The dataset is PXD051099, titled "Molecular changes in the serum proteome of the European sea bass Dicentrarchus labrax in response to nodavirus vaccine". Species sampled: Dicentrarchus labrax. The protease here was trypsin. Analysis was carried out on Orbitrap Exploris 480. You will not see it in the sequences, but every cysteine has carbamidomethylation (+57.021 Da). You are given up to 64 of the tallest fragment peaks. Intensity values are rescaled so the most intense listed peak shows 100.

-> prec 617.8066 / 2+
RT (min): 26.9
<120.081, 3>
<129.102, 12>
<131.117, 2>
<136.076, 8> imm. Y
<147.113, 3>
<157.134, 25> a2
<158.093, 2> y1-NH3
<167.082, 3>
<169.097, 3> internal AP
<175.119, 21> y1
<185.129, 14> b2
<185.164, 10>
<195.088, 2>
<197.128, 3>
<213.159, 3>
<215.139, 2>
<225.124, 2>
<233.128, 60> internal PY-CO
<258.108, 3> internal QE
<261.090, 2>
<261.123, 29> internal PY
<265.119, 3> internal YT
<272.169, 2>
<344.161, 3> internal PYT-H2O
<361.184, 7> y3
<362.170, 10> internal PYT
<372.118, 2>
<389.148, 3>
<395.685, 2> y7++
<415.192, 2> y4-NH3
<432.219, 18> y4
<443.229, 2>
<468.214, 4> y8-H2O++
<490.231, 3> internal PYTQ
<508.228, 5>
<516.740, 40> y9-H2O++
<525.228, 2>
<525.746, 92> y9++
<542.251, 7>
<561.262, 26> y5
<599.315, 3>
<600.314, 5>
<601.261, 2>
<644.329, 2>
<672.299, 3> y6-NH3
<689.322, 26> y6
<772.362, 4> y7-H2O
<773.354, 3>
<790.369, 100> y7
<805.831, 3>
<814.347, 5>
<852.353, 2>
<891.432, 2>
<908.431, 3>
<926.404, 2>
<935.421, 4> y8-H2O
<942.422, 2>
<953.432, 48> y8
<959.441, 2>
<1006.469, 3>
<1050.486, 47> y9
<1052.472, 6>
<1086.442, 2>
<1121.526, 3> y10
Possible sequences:
  LAPYTQEAGER - almost certain
Modified residues: none; Formula: C53H83N15O19; Taxon: Dicentrarchus labrax; Precursor neutral mass: 1233.599 Da; Residues the ladder does not order: G9-E10